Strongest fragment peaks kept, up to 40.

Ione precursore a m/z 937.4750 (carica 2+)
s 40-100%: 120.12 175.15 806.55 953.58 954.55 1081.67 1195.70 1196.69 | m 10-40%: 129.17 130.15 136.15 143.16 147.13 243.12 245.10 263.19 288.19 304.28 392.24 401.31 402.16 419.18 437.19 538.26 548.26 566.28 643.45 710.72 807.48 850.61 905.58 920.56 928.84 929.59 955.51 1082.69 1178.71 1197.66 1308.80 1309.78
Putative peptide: SSFDEINKFYNQILR
Estimated probability: 99%
PTMs: none
Chemical formula: C85H128N22O26
Backbone bonds with an ion: 9 of 14
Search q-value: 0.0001
Protein's organism: Exaiptasia diaphana
Stretches of unproven order: S1-D4, N11-Q12, L14-R15
Fragment matches: 120.12 imm(F) | 136.15 imm(Y) | 147.13 a2 | 175.15 y1 or b2 | 288.19 y2 | 304.28 b3-H2O | 401.31 y3 | 419.18 b4-H2O | 437.19 b4 | 538.26 a5 | 548.26 b5-H2O | 566.28 b5 | 643.45 y5 | 806.55 y6 | 807.48 y6 iso1 | 850.61 y13 2+ or b14 2+ | 928.84 precursor-H2O 2+ | 953.58 y7 | 954.55 y7 iso1 | 1081.67 y8 | 1082.69 y8 iso1 | 1178.71 y9-NH3 | 1195.70 y9 | 1196.69 y9 iso1 | 1308.80 y10 | 1309.78 y10 iso1

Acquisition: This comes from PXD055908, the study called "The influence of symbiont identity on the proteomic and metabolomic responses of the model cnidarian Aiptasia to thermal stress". The sample is from Exaiptasia diaphana. Experimental condition: material: host tissue fraction (symbionts removed). The peptides come from proteins digested with trypsin. The peptide ions were fragmented by HCD; the mass spectrometer was Orbitrap Fusion Lumos. The fragment scans are low resolution (about ±0.5 m/z).